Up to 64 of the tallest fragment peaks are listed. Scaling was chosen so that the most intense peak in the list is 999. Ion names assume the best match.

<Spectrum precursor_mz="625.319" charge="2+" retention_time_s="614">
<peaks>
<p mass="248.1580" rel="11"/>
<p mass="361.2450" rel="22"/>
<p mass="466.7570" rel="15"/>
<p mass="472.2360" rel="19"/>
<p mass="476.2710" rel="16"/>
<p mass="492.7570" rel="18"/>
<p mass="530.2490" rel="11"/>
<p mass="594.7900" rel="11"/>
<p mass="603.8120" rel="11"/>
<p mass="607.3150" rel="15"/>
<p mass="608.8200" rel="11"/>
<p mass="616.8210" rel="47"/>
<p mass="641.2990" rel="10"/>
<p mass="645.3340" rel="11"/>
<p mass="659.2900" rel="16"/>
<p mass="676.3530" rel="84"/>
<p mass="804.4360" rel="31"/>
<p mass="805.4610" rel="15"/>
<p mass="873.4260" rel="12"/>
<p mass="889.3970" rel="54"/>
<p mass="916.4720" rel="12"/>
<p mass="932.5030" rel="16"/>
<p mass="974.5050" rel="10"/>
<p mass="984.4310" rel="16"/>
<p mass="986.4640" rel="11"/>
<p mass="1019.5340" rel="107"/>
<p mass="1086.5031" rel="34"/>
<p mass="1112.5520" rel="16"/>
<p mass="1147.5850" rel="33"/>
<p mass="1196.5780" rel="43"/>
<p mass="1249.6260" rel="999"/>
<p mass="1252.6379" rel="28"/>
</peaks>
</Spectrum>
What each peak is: {"y2": 248.1580, "y3": 361.2450, "y8(2+)": 466.7570, "y4": 476.2710, "y6": 676.3530, "y7": 804.4360, "b8": 889.3970, "y8": 932.5030, "y9": 1019.5340, "b10-NH3": 1086.5031, "parent": 1249.6260}
Call: TESQKAEDLTK
ID confidence: almost certain
Modified residues: none
Theoretical neutral mass: 1248.6198 Da
Intensity explained: 79%
Protein's organism: Flavobacterium johnsoniae
Observed mass: 1248.623 Da
Order taken from the database: T1-E2, A6-E7, T10-K11

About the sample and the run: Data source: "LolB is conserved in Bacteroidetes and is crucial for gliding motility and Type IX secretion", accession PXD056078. In terms of species, the sample is from Flavobacterium johnsoniae. Digest: trypsin. Note that the instrument was timsTOF Pro.